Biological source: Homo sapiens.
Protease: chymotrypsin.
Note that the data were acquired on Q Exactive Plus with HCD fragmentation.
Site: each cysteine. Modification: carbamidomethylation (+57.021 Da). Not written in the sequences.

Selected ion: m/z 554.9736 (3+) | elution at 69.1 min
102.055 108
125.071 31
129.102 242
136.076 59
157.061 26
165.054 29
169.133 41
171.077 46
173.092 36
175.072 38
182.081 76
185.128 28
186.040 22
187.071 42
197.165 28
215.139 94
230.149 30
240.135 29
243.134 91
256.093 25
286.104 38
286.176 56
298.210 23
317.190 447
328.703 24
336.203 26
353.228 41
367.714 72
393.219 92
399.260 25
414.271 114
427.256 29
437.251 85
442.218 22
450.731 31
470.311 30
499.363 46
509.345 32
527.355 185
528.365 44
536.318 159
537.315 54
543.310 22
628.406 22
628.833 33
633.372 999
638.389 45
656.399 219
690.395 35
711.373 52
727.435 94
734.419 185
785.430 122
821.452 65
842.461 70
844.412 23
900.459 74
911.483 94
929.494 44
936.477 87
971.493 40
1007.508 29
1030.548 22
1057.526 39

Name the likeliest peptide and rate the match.
  KTALLEAN[Deamidated]STPVRVY, firm

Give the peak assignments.
immonium E	102.055
immonium Y	136.076
int TA	173.092
y1	182.081
int AL	185.128
int AN[Deamidated]	187.071
int LE-CO	215.139
b2	230.149
int LE	243.134
int TAL	286.176
int ALL	298.210
y5^2	317.190
b6^2	328.703
int PVR	353.228
y6^2	367.714
int TALL	399.260
b4	414.271
int ALLE	427.256
y3	437.251
a5	499.363
b5-H2O	509.345
b5	527.355
y4	536.318
a6	628.406
y5	633.372
b6-H2O	638.389
b6	656.399
b7	727.435
y6	734.419
y7	821.452
b8	842.461
b9-H2O	911.483
b9	929.494
y8	936.477
y9	1007.508
b10	1030.548

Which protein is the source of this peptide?
Isoform 2 of Pleckstrin homology domain-containing family B member 1 (PLEKHB1, Q9UF11-2), residues 120 to 134.

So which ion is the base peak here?
m/z 633.372, ion y5, the last 5 residues (PVRVY), charge 1+.